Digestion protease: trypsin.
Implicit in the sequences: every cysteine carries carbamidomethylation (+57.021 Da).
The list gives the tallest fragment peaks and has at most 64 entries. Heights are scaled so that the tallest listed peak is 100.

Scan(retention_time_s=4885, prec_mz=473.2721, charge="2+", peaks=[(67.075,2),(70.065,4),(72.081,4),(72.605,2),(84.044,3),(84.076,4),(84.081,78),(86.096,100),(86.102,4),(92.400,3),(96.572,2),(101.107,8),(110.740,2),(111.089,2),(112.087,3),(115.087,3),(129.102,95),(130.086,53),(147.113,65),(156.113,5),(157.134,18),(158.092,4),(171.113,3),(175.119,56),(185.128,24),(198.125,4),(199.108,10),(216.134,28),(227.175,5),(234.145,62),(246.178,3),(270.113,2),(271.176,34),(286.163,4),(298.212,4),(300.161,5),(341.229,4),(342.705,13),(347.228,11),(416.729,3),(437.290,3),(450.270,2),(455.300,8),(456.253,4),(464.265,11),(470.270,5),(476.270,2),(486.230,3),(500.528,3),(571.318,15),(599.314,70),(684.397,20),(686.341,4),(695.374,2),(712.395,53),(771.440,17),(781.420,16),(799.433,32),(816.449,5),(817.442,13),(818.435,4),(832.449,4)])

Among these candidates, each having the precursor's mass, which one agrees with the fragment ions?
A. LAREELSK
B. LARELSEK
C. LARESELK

A, peptide LAREELSK.

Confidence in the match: 99%
Marked peaks: 86.096 Imm-L/I | 129.102 y1-18 | 84.081 Imm-K-17 | 599.314 b5 | 147.113 y1 | 234.145 y2 | 130.086 y1-17 | 712.395 b6 | 799.433 b7 | 216.134 y2-18 | 185.128 b2 | 157.134 a2 | 771.440 a7 | 781.420 b7-18 | 571.318 a5 | 347.228 y3 | 464.265 precursor-18^2 | 101.107 Imm-K | 470.270 b4 | 300.161 b5^2 | 832.449 y7 | 341.229 b3 | 112.087 Imm-R-17 | 416.729 y7^2 | 486.230 internal-AREE | 84.044 Imm-E-18 | 695.374 b6-17 | 476.270 y4